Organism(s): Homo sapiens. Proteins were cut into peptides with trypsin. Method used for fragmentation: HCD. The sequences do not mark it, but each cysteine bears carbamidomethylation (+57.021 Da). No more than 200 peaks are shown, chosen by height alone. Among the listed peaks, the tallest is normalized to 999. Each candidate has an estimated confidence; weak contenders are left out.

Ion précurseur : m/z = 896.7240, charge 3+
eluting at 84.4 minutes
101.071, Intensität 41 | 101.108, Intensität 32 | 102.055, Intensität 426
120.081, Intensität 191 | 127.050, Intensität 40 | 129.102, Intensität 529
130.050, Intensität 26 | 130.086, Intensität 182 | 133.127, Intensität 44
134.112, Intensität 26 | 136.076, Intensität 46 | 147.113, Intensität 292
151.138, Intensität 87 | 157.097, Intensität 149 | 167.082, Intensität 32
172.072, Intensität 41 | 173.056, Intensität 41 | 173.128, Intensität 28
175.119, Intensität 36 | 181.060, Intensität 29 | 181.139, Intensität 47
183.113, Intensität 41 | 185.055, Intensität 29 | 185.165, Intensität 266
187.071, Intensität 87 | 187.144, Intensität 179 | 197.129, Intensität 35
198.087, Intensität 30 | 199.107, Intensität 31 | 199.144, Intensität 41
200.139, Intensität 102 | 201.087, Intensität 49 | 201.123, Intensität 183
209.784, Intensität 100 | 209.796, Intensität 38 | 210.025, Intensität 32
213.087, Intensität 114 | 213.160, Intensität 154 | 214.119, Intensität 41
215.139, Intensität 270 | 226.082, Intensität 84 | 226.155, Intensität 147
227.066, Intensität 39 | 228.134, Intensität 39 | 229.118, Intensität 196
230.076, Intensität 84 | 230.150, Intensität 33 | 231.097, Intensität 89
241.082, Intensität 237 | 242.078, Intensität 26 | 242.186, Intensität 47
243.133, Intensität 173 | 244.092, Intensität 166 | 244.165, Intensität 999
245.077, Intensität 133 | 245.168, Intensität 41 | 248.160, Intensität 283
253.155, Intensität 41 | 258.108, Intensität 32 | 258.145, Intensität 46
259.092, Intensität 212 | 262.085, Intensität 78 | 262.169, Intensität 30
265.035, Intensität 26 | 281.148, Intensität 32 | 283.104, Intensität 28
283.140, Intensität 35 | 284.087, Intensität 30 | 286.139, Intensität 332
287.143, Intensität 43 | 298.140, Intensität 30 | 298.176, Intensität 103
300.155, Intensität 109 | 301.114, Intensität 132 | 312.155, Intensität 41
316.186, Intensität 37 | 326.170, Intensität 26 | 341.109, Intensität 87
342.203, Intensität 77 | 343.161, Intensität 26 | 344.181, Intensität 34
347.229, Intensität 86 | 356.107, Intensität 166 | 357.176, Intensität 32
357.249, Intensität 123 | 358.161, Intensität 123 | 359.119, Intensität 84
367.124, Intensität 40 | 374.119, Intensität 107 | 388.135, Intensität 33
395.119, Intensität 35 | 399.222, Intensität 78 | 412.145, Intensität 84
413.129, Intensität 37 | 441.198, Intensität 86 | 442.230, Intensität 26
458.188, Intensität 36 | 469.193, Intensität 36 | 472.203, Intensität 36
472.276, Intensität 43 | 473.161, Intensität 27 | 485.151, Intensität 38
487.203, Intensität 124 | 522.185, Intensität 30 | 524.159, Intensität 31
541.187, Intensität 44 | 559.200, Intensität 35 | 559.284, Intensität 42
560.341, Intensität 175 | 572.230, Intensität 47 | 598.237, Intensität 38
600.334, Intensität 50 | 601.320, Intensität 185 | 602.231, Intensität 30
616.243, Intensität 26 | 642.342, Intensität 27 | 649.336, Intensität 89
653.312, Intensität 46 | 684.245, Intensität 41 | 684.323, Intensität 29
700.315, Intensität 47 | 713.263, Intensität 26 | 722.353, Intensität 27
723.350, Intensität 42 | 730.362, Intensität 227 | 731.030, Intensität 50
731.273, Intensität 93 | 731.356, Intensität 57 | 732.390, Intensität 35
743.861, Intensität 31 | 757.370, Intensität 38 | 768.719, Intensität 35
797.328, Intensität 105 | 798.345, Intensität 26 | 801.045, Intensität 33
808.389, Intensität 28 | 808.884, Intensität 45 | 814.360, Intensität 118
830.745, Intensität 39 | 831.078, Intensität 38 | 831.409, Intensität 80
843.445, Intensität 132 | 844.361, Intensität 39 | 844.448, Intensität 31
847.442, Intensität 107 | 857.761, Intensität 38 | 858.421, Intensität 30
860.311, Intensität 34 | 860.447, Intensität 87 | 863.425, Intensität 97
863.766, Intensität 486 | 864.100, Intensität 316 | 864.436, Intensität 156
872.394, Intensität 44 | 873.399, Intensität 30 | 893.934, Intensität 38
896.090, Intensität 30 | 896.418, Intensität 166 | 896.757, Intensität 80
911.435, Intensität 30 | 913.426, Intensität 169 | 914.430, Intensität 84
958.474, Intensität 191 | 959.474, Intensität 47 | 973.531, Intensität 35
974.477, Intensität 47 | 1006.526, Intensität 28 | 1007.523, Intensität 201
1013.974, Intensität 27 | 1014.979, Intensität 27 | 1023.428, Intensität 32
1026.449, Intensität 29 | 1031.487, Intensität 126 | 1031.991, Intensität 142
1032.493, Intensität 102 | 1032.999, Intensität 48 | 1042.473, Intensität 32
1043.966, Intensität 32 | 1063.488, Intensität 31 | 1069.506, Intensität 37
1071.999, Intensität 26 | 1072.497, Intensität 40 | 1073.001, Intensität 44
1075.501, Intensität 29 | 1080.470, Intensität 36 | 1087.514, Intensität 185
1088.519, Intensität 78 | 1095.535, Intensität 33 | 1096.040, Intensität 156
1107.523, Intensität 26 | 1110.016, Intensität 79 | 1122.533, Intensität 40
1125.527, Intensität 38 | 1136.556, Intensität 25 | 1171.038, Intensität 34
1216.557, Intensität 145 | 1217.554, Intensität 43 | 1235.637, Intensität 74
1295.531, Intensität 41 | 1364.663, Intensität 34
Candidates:
1. VLENDENVEEGN(deam)EEEDLEEDIPK (likely, 70%)
2. VLENDENVEEGNEEEDLEEDIPK via the M+1 peak (unlikely, 30%)
Observed mass: 2687.150 Da
Marked peaks (first sequence):
ion	m/z
y1	147.113
y2	244.165
y3	357.249
y4	472.276
y5	601.320
y6	730.362
y7	843.445
y8	958.474
y9	1087.514
y10	1216.557
b2	213.160
b3	342.203
b6	700.315
b7	814.360
b8	913.426
b9	1042.473
y1-H2O	129.102
y1-NH3	130.086
y2-H2O	226.155
y9-H2O	1069.506
b7-NH3	797.328
a2	185.165
int. DIP	326.170
int. END-H2O	341.109
int. ENV	343.161
int. N(deam)EE-H2O	356.107
int. LEN	357.176
int. VEE	358.161
int. END	359.119
int. N(deam)EE	374.119
int. EEE	388.135
int. DENV	458.188
int. LEND	472.203
int. NDEN	473.161
int. EEDL	487.203
imm(K)	101.108
imm(E)	102.055
y2 13C	245.168
y7 13C	844.448
b8 13C	914.430
y8 13C	959.474
y9 13C	1088.519
y10 13C	1217.554